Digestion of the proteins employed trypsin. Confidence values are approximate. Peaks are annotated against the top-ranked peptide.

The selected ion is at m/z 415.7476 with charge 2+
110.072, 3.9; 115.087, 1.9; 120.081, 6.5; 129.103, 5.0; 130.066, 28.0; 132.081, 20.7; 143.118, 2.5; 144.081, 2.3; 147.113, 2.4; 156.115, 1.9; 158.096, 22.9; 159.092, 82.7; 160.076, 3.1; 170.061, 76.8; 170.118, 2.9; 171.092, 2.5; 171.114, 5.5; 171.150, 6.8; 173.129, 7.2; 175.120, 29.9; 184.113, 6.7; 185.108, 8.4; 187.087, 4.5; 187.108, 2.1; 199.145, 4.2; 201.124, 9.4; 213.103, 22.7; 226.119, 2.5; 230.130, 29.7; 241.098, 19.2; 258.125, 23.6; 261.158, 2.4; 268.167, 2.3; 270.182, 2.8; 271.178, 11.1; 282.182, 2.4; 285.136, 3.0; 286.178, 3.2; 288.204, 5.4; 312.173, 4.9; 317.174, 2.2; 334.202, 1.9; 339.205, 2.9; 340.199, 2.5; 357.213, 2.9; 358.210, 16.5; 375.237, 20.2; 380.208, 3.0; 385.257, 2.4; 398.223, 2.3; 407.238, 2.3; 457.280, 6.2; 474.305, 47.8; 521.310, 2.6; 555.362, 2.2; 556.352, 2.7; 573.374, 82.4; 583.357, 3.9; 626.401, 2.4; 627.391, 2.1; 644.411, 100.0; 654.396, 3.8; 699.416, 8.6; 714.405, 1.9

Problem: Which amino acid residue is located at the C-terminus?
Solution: R, arginine.

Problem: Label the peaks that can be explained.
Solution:
| m/z | ion |
|---|---|
| 175.120 | y1 |
| 288.204 | y2 |
| 375.237 | y3 |
| 474.305 | y4 |
| 573.374 | y5 |
| 644.411 | y6 |
| 258.125 | b2 |
| 271.178 | y2-NH3 |
| 358.210 | y3-NH3 |
| 457.280 | y4-NH3 |
| 555.362 | y5-H2O |
| 556.352 | y5-NH3 |
| 626.401 | y6-H2O |
| 627.391 | y6-NH3 |
| 230.130 | a2 |
| 407.238 | parent-NH3++ |
| 143.118 | internal AV-CO |
| 171.114 | internal AV |
| 171.150 | internal VV-CO |
| 173.129 | internal SL-CO |
| 187.108 | internal VS |
| 199.145 | internal VV |
| 201.124 | internal SL |
| 268.167 | internal VVS-H2O |
| 270.182 | internal AVV |
| 286.178 | internal VVS |
| 357.213 | internal AVVS |
| 159.092 | Imm-W |

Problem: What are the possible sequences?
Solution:
- WAVVSLR: 0.99

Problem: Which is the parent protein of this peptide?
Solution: UDP-glucose 4-epimerase (Gale, Q9W0P5), residues 179 to 185.

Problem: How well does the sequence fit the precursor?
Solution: m/z (calc) = 415.7478; error = -0.5 ppm.

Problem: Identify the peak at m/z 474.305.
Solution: The annotation at m/z 474.305 is y4, which stands for the last 4 residues (VSLR), charge 1+.

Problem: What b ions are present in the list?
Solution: b2.